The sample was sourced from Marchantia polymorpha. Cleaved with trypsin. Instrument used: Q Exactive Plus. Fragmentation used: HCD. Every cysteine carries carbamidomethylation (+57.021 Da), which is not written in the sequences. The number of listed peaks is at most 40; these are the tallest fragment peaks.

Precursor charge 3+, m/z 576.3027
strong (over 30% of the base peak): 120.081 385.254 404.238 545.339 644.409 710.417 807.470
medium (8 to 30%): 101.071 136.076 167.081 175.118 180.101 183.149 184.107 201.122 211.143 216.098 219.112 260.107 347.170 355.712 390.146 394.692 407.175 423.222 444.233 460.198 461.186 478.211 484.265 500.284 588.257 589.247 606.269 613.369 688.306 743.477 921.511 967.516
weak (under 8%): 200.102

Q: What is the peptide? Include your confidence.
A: QMFAQVTNPPIDPIR - very high

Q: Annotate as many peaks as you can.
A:
y1	175.12
y3	385.25
y4	500.28
y5	613.37
y6	710.42
y6²⁺	355.71
y7	807.47
y7²⁺	404.24
y8	921.51
b2	260.11
b3	407.18
b4	478.21
b5	606.27
b3-NH3	390.15
b4-H2O	460.20
b4-NH3	461.19
b5-H2O	588.26
b5-NH3	589.25
b6-NH3	688.31
a1	101.07
internal-PI-CO	183.15
internal-AQ	200.10
internal-VT	201.12
internal-PI	211.14
internal-TN	216.10
internal-FA	219.11
internal-FAQ	347.17
internal-PPID	423.22
imm F	120.08